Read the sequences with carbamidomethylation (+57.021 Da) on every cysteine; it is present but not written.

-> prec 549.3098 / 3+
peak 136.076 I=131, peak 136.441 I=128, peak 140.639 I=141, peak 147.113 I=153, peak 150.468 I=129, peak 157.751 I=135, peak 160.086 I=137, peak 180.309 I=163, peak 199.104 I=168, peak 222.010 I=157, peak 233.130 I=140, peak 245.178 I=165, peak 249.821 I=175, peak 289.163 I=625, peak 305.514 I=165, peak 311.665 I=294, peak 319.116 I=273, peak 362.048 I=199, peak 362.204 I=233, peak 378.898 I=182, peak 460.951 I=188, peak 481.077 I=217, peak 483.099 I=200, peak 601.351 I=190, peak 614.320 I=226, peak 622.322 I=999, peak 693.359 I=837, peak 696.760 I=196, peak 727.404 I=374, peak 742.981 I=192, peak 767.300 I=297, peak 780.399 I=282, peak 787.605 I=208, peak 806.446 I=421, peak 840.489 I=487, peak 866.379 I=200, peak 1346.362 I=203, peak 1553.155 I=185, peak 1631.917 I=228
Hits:
  LKEINEIIAPYGSAK: 90%
PTMs: none
Theoretical neutral mass: 1644.9087 Da
Backbone bonds with an ion: 6 of 14
Observed mass: 1644.908 Da
Fragment annotation:
147.113: y1
362.204: y4
622.322: y6
311.665: y6++
693.359: y7
806.446: y8
727.404: b6
840.489: b7
136.076: imm(Y)

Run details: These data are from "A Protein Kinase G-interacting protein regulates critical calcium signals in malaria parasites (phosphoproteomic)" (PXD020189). Sample organism: Plasmodium berghei ANKA. Recorded for this sample: strain: ANKA. The protease used was trypsin. Acquisition instrument: Orbitrap Fusion Lumos.